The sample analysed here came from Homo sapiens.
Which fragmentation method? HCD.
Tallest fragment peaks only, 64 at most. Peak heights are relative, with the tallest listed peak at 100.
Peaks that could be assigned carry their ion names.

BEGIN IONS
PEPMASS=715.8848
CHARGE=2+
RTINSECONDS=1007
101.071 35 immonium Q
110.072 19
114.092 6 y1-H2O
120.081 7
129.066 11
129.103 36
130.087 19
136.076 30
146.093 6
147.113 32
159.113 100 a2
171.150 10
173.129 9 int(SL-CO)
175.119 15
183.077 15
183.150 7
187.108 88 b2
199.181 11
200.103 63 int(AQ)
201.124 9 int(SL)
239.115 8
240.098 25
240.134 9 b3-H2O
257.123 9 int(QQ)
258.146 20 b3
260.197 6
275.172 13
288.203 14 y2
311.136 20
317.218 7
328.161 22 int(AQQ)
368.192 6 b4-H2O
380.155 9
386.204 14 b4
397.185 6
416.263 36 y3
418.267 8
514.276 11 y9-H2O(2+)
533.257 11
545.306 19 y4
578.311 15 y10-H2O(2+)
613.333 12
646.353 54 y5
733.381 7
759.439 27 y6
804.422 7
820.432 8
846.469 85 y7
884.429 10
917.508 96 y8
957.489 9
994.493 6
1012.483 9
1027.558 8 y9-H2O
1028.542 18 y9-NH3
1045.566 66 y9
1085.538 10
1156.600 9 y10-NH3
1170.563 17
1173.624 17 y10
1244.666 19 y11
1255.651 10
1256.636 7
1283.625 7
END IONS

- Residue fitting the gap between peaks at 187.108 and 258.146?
  The residue mass of alanine (A) is 71.037, which matches the gap of 71.038.

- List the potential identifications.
  SVAQQASLTEQRL - 0.99

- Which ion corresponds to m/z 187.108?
  The m/z 187.108 peak is b2, meaning the first 2 residues (SV), charge 1+.

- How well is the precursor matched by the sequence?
  The computed m/z is 715.8835; the error is therefore +1.8 ppm.

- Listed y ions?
  y2, y3, y4, y5, y6, y7, y8, y9, y10 and y11.

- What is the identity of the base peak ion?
  It is a2 at m/z 159.113: the first 2 residues (SV), charge 1+, minus CO.